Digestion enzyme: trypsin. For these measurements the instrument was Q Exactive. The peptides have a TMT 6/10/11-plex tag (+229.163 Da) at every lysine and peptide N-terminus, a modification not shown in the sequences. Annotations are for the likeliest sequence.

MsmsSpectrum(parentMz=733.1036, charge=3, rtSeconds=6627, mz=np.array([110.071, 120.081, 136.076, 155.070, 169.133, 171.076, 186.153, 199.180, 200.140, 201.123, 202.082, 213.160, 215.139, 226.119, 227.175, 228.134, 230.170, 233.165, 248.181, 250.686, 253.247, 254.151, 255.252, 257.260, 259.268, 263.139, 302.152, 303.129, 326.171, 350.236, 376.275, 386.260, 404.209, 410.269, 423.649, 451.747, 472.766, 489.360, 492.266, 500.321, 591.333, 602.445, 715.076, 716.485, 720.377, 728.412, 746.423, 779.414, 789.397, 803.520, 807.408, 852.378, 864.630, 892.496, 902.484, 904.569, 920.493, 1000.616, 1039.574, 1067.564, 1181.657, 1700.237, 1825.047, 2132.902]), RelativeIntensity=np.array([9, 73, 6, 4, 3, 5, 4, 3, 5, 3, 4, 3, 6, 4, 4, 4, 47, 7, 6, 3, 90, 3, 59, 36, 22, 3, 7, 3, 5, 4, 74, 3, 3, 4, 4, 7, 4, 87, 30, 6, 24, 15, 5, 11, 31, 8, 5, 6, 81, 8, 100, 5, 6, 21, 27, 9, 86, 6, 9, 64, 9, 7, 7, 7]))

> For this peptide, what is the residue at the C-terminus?
K, lysine.

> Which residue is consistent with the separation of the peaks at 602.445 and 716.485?
The gap amounts to 114.040; the matching residue is asparagine (N) at residue mass 114.043.

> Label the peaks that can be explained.
120.081 imm. F
199.180 int IL-CO
200.140 int NI-CO
201.123 int SL
202.082 int SN
215.139 int LT
227.175 int IL
228.134 int NI
230.170 whole tag
303.129 int TSN
350.236 y4-NH3++
376.275 y1
489.360 y2
492.266 b2
500.321 y7-H2O++
591.333 b3
602.445 y3
716.485 y4
720.377 b4
779.414 a5
789.397 b5-H2O
803.520 y5
807.408 b5
892.496 a6
902.484 b6-H2O
904.569 y6
920.493 b6
1000.616 y7-NH3
1067.564 b7

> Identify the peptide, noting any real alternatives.
FDVESLFILTSNILK [99%]

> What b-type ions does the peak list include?
b2, b3, b4, b5, b6 and b7.